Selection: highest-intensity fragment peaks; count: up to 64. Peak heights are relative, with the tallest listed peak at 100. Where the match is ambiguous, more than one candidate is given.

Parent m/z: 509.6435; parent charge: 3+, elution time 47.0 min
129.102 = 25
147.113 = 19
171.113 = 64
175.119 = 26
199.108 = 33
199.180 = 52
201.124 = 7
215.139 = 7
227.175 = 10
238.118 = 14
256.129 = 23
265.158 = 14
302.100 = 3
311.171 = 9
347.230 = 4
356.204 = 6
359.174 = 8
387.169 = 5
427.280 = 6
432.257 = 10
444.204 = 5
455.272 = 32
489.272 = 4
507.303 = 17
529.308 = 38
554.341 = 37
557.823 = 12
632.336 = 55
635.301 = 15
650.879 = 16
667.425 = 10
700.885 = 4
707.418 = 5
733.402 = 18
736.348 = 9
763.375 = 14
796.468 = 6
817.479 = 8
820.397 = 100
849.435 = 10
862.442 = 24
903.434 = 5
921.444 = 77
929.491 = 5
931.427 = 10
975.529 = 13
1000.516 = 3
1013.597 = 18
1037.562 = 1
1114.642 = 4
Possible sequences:
  IISVTPVKNIDTVK 0.99
Calculated monoisotopic mass: 1525.9079 Da; Precursor mass error: +0.5 ppm; Share of listed intensity explained: 21%; Protein match: Sister chromatid cohesion protein PDS5 homolog A (Pds5a, Q6A026); Protein positions: 1203-1216; Protein's organism: Mus musculus; Residues the ladder does not order: S3-V4, P6-V7, K8-D11, T12-V13
Ions assigned:
129.10  y1-H2O
147.11  y1
199.18  a2
227.18  b2
347.23  y3
507.30  y9²⁺
557.82  y10²⁺
650.88  y12²⁺
707.42  y13²⁺
817.48  y7
1013.60  y9
1114.64  y10
Likely interfering peptide: RAAGVVLEMIREGK, charge 3, m/z 510.29; its peaks: b4 356.20, b5 455.27, b6 554.34, b7 667.43, y6 733.40, b8 796.47, y7 862.44, y8 975.53

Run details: The origin of the sample is Mus musculus. Conditions of this sample: material: nuclear extract; extract: GFP-trap immunoprecipitate. Enzyme used for proteolysis: trypsin. MS/MS on Q Exactive HF-X, fragmentation by HCD.